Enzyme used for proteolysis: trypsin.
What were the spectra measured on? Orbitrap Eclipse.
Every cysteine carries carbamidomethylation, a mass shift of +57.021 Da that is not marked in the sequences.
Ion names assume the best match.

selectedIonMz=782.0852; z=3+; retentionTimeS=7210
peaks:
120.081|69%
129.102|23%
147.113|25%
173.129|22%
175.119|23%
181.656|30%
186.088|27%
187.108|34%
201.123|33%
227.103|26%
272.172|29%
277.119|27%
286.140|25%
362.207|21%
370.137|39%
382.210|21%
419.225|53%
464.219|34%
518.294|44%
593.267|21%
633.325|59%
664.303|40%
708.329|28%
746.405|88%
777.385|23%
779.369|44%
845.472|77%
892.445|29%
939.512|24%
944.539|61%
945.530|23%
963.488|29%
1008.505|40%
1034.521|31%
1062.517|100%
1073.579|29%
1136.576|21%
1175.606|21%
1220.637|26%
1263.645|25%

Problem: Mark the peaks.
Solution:
147.113: y1
362.207: y4
419.225: y5
518.294: y6
633.325: y7
746.405: y8
845.472: y9
944.539: y10
1073.579: y11
1220.637: y12
186.088: b2
382.210: b4
129.102: y1-18
187.108: y2-17
173.129: int SL-28
201.123: int SL
277.119: int EF
120.081: Imm-F

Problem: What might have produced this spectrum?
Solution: ANPVATGASLLEFEVVLDVGGTGK
Match probability: 99%
Apparently also in the isolation window: DVSELLPEATASVAALASMDEVK (3+), giving y6 708.329, y8 892.445, y9 963.488, y10 1034.521